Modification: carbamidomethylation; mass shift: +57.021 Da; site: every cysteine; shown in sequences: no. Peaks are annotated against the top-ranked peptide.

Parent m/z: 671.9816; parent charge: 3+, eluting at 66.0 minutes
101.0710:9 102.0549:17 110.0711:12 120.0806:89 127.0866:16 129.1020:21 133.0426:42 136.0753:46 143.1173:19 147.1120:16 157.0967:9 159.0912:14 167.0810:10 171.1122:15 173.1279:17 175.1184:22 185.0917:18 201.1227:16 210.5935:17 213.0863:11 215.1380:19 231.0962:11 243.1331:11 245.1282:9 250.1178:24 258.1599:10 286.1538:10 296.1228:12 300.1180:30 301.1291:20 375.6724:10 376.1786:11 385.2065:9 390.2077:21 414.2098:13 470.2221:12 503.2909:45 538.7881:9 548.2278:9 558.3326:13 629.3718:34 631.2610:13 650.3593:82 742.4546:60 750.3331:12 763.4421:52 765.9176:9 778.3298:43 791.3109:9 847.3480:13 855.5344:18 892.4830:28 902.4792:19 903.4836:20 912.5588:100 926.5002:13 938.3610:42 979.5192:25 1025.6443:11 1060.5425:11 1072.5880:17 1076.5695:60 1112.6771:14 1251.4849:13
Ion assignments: y1 +R 175.1184; y3 +NT 390.2077; y4 +I 503.2909; y5 +F 650.3593; y6 +L 763.4421; y7 +E 892.4830; y8 +S 979.5192; y9 +P 1076.5695; y9++ 538.7881; b2 +YH 301.1291; b3 +L 414.2098; b5 +CG 631.2610; b6 +F 778.3298; b7 +C 938.3610; b10 +PSE 1251.4849; a6 750.3331; int PS-CO 157.0967; int PS-H2O 167.0810; int PS 185.0917; int EL-CO 215.1380; int EL 243.1331; imm E 102.0549; imm H 110.0711; imm F 120.0806; imm C(cam) 133.0426; imm Y 136.0753
Candidate: YHLCGFCPSELFINTR
Est. probability: 0.99
PTMs: only the fixed ones | Bonds covered: 12 of 15 | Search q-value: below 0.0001 | Observed mass: 2012.923 Da

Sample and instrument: Organism(s): Actinia fragacea. Conditions of this sample: material: nematocysts; extract: SDT buffer protein extract, trypsin digest. The digestion used trypsin. The spectra were recorded on Q Exactive HF.